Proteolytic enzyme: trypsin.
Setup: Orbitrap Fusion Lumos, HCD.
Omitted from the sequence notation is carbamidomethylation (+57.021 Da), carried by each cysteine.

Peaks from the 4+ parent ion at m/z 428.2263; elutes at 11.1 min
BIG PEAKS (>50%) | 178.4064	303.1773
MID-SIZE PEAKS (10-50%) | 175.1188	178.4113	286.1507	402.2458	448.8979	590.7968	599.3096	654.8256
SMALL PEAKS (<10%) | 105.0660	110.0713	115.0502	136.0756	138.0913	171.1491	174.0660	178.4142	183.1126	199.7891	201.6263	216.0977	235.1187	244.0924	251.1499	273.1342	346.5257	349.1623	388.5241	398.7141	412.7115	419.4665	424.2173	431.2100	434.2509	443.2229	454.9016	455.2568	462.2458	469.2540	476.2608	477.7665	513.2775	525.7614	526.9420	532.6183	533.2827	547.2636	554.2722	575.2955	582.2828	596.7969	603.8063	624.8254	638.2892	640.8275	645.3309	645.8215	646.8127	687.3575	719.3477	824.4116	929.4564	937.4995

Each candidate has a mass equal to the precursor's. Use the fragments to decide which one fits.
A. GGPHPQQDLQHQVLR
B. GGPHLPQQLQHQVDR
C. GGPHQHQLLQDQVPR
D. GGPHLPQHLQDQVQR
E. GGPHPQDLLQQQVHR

Candidate D. Compare the matched b and y ions: 4 for A, 7 for B, 4 for C, 18 for D and 4 for E.

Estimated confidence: near certain
Ions assigned:
mz,ion
110.07,imm H
115.05,b2
175.12,y1
201.63,y3++
216.10,QD-CO internal
235.12,PH internal
244.09,QD internal
251.15,HL internal
286.15,y2-NH3
303.18,y2
349.16,b4
402.25,y3
412.71,b8++
434.25,a5
462.25,b5
469.25,b9++
476.26,HLPQ internal
513.28,y4-NH3
532.62,y13+++
533.28,b10++
582.28,b11-NH3++
590.80,b11++
624.83,y10++
645.33,y5
645.82,b12-H2O++
654.83,b12++
687.36,b7
719.35,PQHLQD internal
824.41,b8
937.50,b9